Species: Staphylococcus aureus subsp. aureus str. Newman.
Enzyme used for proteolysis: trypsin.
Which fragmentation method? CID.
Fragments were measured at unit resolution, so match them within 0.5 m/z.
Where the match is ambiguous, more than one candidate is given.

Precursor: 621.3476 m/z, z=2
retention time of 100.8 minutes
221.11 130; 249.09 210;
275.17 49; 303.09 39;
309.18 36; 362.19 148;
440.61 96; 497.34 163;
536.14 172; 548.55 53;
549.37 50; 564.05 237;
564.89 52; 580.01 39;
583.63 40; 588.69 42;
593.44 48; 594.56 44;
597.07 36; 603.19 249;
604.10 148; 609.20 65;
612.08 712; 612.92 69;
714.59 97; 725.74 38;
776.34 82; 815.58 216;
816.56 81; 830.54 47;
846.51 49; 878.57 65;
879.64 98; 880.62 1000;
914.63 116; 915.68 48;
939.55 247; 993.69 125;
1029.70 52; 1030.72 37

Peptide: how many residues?
Residue count: 11.

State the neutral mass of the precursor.
1240.681 Da [(m/z − 1.00728) × 2].

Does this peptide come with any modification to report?
Yes, it bears a heavy SILAC label on K11.

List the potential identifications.
1. TFIPETLDLGK(+8.01) [almost certain]

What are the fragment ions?
m/z 880.62: y8
m/z 612.08: p-H2O^2
m/z 249.09: b2
m/z 497.34: y9^2
m/z 362.19: b3
m/z 221.11: a2
m/z 993.69: y9
m/z 440.61: y4 or y8^2

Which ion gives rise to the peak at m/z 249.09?
Peak at m/z 249.09, assigned b2: the first 2 residues (TF), charge 1+.